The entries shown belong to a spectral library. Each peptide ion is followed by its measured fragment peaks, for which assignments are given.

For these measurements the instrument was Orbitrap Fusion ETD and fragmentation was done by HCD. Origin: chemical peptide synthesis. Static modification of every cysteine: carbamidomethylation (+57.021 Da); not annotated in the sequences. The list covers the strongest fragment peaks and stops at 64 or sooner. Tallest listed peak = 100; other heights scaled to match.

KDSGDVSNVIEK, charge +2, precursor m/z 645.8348
101.108 | 8 a1
102.055 | 6 E immonium
129.103 | 100 y1-H2O
130.087 | 18 y1-NH3
147.114 | 44 y1
178.219 | 4
199.109 | 6
201.124 | 5
209.094 | 9
215.140 | 4 internal IE-CO
226.120 | 21 b2-H2O
227.103 | 10 b2-NH3
240.136 | 17
243.135 | 7 internal IE
244.131 | 22 b2
258.146 | 56 y2-H2O
276.157 | 61 y2
301.153 | 12 internal VSN
331.164 | 8 b3
359.157 | 5 internal SGDV
389.242 | 37 y3
393.178 | 9 b8-H2O(2+)
400.222 | 5 internal VSNV
402.182 | 5 b8(2+)
437.720 | 5
451.716 | 10 b9(2+)
485.200 | 7 b5-H2O
486.184 | 5 b5-NH3
488.314 | 9 y4
503.213 | 20 b5
574.286 | 6
602.266 | 15
602.368 | 4
628.321 | 10
636.828 | 31 precursor-H2O(2+)
637.323 | 52 precursor-NH3(2+)
642.276 | 5
659.305 | 9
689.398 | 24
719.337 | 10
768.316 | 5
774.334 | 14
785.345 | 6 b8-H2O
786.332 | 14 b8-NH3
788.461 | 24 y7
803.358 | 51 b8
804.351 | 7 b8 iso1
857.412 | 4
874.433 | 15 a9
884.420 | 8 b9-H2O
885.400 | 14 b9-NH3
902.427 | 70 b9
903.442 | 17 b9 iso1
923.460 | 4
960.508 | 18 y9
987.515 | 5 a10
997.494 | 6 b10-H2O
998.479 | 6 b10-NH3
1015.512 | 31 b10
1029.520 | 6 y10-H2O
1047.536 | 53 y10
1127.539 | 5 b11-NH3
1144.558 | 19 b11
1162.565 | 64 y11
Confidence: 0.99